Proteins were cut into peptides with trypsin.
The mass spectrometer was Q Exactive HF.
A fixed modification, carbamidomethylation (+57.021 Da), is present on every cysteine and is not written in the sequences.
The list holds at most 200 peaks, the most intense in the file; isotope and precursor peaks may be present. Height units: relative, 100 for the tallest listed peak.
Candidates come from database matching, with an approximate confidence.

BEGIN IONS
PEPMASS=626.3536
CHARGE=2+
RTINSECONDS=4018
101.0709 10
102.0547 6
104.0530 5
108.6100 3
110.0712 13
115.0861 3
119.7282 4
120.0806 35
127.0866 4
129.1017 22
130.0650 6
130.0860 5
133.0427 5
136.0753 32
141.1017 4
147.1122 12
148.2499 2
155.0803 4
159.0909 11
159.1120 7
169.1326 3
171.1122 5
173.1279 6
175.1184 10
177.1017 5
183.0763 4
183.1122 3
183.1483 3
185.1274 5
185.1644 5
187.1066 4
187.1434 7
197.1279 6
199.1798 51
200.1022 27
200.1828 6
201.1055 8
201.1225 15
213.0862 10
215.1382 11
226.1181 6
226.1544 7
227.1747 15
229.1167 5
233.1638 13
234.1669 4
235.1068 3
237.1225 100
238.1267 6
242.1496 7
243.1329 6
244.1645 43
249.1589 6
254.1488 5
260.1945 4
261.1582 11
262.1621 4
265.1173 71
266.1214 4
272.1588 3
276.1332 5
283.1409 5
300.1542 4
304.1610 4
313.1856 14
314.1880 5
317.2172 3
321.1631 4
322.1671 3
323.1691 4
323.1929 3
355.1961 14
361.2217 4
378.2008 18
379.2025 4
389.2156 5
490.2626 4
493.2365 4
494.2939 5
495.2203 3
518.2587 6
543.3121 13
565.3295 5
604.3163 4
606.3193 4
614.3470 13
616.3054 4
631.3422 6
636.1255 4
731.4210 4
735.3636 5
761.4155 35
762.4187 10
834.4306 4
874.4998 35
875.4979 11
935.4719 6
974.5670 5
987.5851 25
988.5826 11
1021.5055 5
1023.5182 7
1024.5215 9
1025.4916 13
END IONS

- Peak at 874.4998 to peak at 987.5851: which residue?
  gap=113.0853; residue=leucine or isoleucine (L/I); residue mass=113.0841

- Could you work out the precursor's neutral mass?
  Take the m/z, subtract 1.00728, multiply what remains by 2, and you get 1250.693 Da.

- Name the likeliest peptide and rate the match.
  TYIIFAGLEPK (prob. 99%)

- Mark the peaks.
  Imm-E at 102.0547 | Imm-F at 120.0806 | y1-H2O at 129.1017 | y1-NH3 at 130.0860 | Imm-Y at 136.0753 | y1 at 147.1122 | GL internal at 171.1122 | II-CO internal at 199.1798 | II-CO internal+i at 200.1828 | LE-CO internal at 215.1382 | y2-H2O at 226.1544 | II internal at 227.1747 | IF-CO internal at 233.1638 | IF-CO internal+i at 234.1669 | a2 at 237.1225 | a2+i at 238.1267 | AGL internal at 242.1496 | LE internal at 243.1329 | y2 at 244.1645 | IF internal at 261.1582 | IF internal+i at 262.1621 | b2 at 265.1173 | b2+i at 266.1214 | y5²⁺ at 272.1588 | FAG internal at 276.1332 | GLE internal at 300.1542 | y3-H2O at 355.1961 | b3 at 378.2008 | b3+i at 379.2025 | IFAG internal at 389.2156 | y9²⁺ at 494.2939 | y5 at 543.3121 | y6 at 614.3470 | y7 at 761.4155 | y7+i at 762.4187 | y8 at 874.4998 | y8+i at 875.4979 | y9 at 987.5851 | y9+i at 988.5826